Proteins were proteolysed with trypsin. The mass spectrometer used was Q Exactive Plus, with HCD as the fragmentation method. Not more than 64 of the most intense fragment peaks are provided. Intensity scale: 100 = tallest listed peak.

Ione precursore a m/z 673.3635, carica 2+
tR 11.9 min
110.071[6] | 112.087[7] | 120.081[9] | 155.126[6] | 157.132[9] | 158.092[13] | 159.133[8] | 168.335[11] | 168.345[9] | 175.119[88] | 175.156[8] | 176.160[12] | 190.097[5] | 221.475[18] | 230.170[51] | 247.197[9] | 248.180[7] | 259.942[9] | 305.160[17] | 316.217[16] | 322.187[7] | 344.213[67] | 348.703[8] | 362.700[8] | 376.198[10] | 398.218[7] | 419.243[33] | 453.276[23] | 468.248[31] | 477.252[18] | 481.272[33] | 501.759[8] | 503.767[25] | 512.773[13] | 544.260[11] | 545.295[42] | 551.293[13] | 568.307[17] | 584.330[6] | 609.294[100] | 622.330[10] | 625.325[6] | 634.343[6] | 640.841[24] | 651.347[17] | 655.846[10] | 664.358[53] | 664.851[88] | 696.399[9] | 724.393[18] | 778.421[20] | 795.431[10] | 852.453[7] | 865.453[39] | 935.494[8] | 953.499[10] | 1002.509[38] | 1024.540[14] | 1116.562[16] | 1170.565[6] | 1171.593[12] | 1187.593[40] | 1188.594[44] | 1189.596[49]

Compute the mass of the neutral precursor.
M = (m/z − 1.00728) × 2 = 1344.712 Da.

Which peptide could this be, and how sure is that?
[+229.1629]-NHSGVAGTAFR
Est. probability: 99%

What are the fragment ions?
y1 +R (175.119) | y2 +F (322.187) | y5 +GTA (551.293) | y6 +A (622.330) | y8 +GV (778.421) | y9 +S (865.453) | y10 +H (1002.509) | y10 2+ (501.759) | b1 +[+229.1629]-N (344.213) | b2 +H (481.272) | b3 +S (568.307) | b4 +G (625.325) | b5 +V (724.393) | b5 2+ (362.700) | b6 +A (795.431) | b6 2+ (398.218) | b7 +G (852.453) | b8 +T (953.499) | b8 2+ (477.252) | b9 +A (1024.540) | b9 2+ (512.773) | y1-NH3 (158.092) | y2-NH3 (305.160) | y3-NH3 (376.198) | b8-H2O (935.494) | b8-H2O 2+ (468.248) | b9-H2O 2+ (503.767) | a1 (316.217) | a2 (453.276) | a5 (696.399) | parent-H2O 2+ (664.358) | parent-NH3 2+ (664.851) | Imm-H (110.071) | Imm-R-NH3 (112.087) | Imm-F (120.081) | intact tag (230.170)

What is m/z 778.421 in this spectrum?
It is y8 at m/z 778.421: the last 8 residues (GVAGTAFR), charge 1+.

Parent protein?
Aspartokinase (DQK91_06760, A0A6P1ZIJ9), residues 351 to 361; the same sequence is also encoded elsewhere (other genes: 1).

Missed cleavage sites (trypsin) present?
No missed sites.